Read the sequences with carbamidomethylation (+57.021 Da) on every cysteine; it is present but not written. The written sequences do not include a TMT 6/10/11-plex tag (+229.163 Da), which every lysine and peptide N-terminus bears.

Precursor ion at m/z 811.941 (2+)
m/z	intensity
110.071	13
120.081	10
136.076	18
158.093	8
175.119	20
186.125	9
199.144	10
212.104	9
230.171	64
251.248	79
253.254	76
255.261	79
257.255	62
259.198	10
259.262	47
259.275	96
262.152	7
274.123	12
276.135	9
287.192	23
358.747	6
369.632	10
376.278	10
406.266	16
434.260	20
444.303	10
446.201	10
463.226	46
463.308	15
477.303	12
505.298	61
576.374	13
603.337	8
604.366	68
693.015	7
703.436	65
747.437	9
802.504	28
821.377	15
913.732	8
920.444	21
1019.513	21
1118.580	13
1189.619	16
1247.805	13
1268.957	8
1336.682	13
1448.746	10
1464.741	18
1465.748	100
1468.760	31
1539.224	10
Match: GFAVVVVGSDNSSR
Confidence: 0.99
PTMs: only the fixed ones
Share of listed intensity explained: 42%
Bond coverage: 9 of 13
Organism: Mytilus galloprovincialis
Order not shown by the fragments: V7-D10, N11-S12
Annotation:
m/z 120.081: immonium F
m/z 158.093: y_1-NH3
m/z 175.119: y_1
m/z 230.171: whole tag
m/z 259.198: a_1
m/z 262.152: y_2
m/z 287.192: b_1
m/z 406.266: a_2
m/z 434.260: b_2
m/z 446.201: y_4-NH3
m/z 463.226: y_4
m/z 477.303: a_3
m/z 505.298: b_3
m/z 576.374: a_4
m/z 604.366: b_4
m/z 703.436: b_5
m/z 802.504: b_6
m/z 821.377: y_8
m/z 920.444: y_9
m/z 1019.513: y_10
m/z 1118.580: y_11
m/z 1189.619: y_12
m/z 1336.682: y_13

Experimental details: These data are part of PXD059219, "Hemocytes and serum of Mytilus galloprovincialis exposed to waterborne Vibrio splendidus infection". The material is from Mytilus galloprovincialis. Sample details: run type: fraction series; material: hemocytes; tmt mix: 5 control and 5 Vibrio splendidus infected pools; fraction: high pH fraction 6. The digesting enzyme was trypsin. For these measurements the instrument was LTQ Orbitrap Elite.